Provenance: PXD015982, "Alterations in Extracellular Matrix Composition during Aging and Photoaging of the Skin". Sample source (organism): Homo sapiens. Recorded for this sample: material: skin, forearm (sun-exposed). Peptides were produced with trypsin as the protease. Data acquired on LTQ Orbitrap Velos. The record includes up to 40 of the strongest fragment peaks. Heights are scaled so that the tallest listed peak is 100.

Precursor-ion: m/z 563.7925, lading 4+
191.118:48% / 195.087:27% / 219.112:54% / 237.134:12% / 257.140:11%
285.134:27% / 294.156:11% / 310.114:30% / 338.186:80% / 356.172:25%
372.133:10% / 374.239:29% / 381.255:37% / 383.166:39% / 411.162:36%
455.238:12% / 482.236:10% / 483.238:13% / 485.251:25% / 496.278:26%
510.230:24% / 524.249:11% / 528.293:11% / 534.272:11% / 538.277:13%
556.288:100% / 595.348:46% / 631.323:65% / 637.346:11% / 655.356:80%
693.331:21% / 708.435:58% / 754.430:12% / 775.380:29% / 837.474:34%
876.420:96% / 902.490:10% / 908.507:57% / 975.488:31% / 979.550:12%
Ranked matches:
#1 TVHFAVVITDGHVTGSPC[+57.0215]GGIK - 99%
PTMs: carbamidomethylation on C18
Chemical formula: C99H158N28O30S
Matched intensity: 71%
Bond coverage: 12 of 21
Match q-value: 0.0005
Order not fixed by the main ion series: T1-H3, T9-H12, G15-S16, G19-K22
Ion assignments:
mz,ion
374.239,y4
534.272,y5 +C[+57.0215]
631.323,y6 +P
775.380,y8 +GS
876.420,y9 +T
975.488,y10 +V
693.331,y14++
338.186,b3 +TVH
485.251,b4 +F
556.288,b5 +A
655.356,b6 +V
754.430,b7 +V
538.277,b5-H2O
637.346,b6-H2O
528.293,a5
191.118,int. FA-CO
195.087,int. GH
219.112,int. FA
237.134,int. VH
257.140,int. HF-CO
285.134,int. HF
294.156,int. GHV
310.114,int. DGH
356.172,int. HFA
372.133,int. PC[+57.0215]GG
411.162,int. TDGH
455.238,int. VHFA